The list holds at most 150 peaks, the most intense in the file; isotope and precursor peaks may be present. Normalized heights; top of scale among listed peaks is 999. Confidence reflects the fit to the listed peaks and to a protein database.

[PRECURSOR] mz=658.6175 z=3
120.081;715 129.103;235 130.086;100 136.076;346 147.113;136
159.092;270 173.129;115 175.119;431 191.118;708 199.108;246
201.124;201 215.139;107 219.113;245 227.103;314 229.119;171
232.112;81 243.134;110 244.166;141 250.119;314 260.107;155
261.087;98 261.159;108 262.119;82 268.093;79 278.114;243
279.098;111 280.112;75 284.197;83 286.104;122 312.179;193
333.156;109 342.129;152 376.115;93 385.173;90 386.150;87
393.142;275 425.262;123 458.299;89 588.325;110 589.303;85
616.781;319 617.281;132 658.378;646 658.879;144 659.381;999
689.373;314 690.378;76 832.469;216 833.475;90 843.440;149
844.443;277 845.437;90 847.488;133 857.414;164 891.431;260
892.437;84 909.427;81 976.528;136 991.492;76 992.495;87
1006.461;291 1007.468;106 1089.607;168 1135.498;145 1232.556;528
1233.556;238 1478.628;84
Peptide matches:
1. AFNYDMPEDSDTYLHR (0.99)
Modifications: none; Molecular formula: C86H120N22O30S; Calculated monoisotopic mass: 1972.8261 Da; Intensity explained: 54%; Protein: Spliceosome RNA helicase DDX39B (DDX39B, Q13838); Protein positions: 359-374; Measured neutral mass: 1972.831 Da
Peaks accounted for:
* 175.119 = y1 +R
* 312.179 = y2 +H
* 425.262 = y3 +L
* 588.325 = y4 +Y
* 689.373 = y5 +T
* 891.431 = y7 +SD
* 1006.461 = y8 +D
* 1135.498 = y9 +E
* 1232.556 = y10 +P
* 616.781 = y10++
* 1478.628 = y12 +DM
* 219.113 = b2 +AF
* 333.156 = b3 +N
* 191.118 = a2
* 199.108 = int(PE-CO)
* 227.103 = int(PE)
* 250.119 = int(NY-CO)
* 262.119 = int(FN)
* 278.114 = int(NY)
* 279.098 = int(YD)
* 342.129 = int(PED)
* 393.142 = int(NYD)
* 120.081 = immonium F
* 136.076 = immonium Y
* 617.281 = y10++ iso1
* 690.378 = y5 iso1
* 892.437 = y7 iso1
* 1007.468 = y8 iso1
* 1233.556 = y10 iso1

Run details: This one is from Homo sapiens. Conditions of this sample: clinical group: histologically normal; time: fetal; material: liver; extract: basic reversed-phase peptide fractionation; method: basic reversed-phase fractionation, LTQ Orbitrap Elite; fraction: 17. Fragmentation used: HCD.